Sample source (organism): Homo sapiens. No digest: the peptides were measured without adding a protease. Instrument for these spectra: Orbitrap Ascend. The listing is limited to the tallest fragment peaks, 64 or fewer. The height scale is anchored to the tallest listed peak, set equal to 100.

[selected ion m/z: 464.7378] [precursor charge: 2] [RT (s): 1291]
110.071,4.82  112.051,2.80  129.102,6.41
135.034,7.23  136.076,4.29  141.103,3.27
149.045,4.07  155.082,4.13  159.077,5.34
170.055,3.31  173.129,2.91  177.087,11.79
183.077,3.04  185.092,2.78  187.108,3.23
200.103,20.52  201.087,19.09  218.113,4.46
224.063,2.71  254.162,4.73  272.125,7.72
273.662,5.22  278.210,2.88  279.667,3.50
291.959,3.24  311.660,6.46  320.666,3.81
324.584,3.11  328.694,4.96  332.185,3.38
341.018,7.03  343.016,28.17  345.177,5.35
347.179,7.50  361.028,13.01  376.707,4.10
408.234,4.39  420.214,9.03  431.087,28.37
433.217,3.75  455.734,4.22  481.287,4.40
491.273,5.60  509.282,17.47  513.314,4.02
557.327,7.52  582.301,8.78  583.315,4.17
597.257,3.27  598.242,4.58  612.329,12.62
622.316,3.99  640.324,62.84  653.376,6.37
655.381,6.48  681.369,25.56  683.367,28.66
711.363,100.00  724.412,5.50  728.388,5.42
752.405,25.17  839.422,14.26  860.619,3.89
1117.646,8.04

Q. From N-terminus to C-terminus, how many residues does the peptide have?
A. Number of residues: 9.

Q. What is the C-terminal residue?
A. A, alanine.

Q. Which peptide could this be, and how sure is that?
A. RPPGTMAQA
Confidence in the match: firm, 99%

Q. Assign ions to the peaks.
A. 155.082 (PG internal), 159.077 (GT internal), 200.103 (y2-H2O), 201.087 (y2-NH3), 218.113 (y2), 254.162 (b2), 272.125 (y3-NH3), 311.660 (b6-H2O^2+), 320.666 (b6^2+), 347.179 (b7-H2O^2+), 408.234 (b4), 420.214 (b8^2+), 455.734 (parent-H2O^2+), 481.287 (a5), 491.273 (b5-H2O), 509.282 (b5), 612.329 (a6), 622.316 (b6-H2O), 640.324 (b6), 683.367 (a7), 711.363 (b7), 839.422 (b8)

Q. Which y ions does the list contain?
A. y2.